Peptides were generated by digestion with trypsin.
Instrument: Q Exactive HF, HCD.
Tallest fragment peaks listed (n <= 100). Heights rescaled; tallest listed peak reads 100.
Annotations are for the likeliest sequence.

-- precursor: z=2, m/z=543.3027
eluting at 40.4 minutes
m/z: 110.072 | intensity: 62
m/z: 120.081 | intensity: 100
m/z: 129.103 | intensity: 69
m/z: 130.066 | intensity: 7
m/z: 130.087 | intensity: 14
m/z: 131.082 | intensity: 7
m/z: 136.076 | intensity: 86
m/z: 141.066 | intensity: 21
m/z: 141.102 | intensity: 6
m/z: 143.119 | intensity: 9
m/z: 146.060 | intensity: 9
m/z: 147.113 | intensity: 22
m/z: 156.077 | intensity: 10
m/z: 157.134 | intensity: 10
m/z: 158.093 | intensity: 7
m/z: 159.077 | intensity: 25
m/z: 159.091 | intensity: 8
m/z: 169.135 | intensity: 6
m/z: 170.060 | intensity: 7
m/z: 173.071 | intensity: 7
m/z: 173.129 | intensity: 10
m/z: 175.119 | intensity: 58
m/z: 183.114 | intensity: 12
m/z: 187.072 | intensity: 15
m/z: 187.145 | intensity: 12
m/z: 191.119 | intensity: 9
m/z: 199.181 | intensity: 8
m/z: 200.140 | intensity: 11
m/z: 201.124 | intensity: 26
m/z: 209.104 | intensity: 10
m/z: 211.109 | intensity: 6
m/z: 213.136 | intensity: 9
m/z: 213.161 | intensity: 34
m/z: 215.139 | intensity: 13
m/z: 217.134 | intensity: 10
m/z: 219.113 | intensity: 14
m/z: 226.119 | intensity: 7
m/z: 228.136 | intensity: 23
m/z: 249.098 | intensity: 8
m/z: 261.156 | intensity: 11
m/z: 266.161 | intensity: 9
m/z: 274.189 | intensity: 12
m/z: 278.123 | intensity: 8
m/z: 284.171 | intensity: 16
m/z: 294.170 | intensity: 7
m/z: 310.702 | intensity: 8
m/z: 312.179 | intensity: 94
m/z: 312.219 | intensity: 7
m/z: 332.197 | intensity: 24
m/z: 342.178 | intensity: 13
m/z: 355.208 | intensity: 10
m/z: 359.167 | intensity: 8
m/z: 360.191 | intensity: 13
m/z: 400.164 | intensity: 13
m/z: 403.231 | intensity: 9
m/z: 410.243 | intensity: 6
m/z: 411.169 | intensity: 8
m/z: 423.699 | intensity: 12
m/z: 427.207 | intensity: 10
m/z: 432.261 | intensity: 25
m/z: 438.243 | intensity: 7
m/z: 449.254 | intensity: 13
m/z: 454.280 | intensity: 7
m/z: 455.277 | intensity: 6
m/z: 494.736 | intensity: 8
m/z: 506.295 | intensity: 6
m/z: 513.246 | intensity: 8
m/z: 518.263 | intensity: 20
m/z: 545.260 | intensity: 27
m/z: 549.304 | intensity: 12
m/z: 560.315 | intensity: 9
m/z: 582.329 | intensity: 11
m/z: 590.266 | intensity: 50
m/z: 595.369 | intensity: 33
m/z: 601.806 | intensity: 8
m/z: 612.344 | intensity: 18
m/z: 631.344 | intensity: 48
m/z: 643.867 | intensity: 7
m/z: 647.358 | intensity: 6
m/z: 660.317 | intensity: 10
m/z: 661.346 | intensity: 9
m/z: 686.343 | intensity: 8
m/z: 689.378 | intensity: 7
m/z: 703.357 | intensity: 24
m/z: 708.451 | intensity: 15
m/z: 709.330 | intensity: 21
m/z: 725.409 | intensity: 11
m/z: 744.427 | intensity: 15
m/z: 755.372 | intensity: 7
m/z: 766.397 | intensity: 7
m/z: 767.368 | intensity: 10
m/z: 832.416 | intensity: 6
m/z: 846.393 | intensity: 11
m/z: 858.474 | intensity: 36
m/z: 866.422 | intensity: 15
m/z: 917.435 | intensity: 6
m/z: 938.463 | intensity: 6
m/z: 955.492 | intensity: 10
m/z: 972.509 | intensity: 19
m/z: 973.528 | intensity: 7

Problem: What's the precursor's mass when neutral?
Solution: The m/z less the proton mass (1.00728), all multiplied by 2, is 1084.591 Da.

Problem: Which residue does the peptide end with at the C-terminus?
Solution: That is arginine (R).

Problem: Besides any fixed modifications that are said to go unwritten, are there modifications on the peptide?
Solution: No, none.

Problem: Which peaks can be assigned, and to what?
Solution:
158.09 y1-NH3
175.12 y1
200.14 a2
211.11 b2-NH3
228.14 b2
274.19 y2
342.18 b3
403.23 y3
518.26 y4
631.34 y5
744.43 y6
858.47 y7
955.49 y8-NH3
972.51 y8

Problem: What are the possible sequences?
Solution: INNLIDEVR, probability 99%
Likely interfering peptide: KKFPFNYIYDHR [z=3] - y2 312.18, y3 427.21, y4 590.27, y5 703.36, y6 866.42